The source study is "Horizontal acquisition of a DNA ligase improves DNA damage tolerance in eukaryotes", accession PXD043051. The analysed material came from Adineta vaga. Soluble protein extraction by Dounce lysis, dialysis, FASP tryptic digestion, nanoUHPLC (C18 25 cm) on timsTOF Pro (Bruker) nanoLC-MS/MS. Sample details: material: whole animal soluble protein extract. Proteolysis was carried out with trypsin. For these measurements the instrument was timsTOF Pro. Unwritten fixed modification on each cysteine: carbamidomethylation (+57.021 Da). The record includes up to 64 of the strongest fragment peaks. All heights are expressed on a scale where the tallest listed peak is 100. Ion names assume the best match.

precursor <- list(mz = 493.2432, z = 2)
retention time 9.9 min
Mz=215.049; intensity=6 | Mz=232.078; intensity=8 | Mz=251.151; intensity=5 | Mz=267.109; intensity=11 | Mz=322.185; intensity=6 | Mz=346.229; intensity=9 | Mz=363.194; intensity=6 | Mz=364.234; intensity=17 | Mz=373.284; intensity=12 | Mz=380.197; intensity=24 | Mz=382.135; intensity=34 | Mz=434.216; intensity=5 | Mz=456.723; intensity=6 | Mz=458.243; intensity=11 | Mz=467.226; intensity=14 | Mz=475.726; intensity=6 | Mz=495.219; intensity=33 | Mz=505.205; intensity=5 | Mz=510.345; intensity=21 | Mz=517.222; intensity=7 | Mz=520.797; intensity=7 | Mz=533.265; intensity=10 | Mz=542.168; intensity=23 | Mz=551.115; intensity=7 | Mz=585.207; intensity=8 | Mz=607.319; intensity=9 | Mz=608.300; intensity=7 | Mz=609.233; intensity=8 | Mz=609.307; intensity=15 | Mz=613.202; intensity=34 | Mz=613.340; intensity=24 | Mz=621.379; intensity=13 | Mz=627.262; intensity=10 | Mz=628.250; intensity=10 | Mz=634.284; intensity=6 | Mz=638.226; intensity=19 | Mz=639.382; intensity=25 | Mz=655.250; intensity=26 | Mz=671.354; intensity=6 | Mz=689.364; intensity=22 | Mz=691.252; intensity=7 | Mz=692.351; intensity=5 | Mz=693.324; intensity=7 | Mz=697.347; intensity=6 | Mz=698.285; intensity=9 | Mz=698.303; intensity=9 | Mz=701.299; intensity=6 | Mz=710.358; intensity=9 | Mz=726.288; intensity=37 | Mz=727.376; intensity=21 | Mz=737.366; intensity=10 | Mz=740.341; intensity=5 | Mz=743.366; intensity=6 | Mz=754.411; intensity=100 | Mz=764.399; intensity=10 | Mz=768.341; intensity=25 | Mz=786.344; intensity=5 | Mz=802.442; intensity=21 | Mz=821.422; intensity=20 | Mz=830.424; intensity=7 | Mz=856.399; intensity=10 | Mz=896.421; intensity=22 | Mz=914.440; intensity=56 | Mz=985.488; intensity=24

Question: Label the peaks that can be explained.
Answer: 232.08 is b2 | 364.23 is internal HLL | 373.28 is y3 | 380.20 is internal EHL | 382.14 is internal DEH | 495.22 is internal DEHL | 510.35 is y4 | 542.17 is internal CDEH | 585.21 is a5 | 613.20 is b5 | 621.38 is y5-18 | 639.38 is y5 | 726.29 is b6 | 754.41 is y6 | 896.42 is y7-18 | 914.44 is y7

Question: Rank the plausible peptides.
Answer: ACDEHLLK (confidence 99%)

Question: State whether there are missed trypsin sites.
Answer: Missed sites: 0.

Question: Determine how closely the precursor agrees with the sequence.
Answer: m/z calculated: 493.2422. Resulting error: +2.0 ppm.

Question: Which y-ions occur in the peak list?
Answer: y3, y4, y5, y6 and y7.

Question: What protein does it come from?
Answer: CP-type G domain-containing protein (IZO911_LOCUS30741, A0A815DE52, Adineta steineri), residues 235 to 242 (shared; other genes: 3).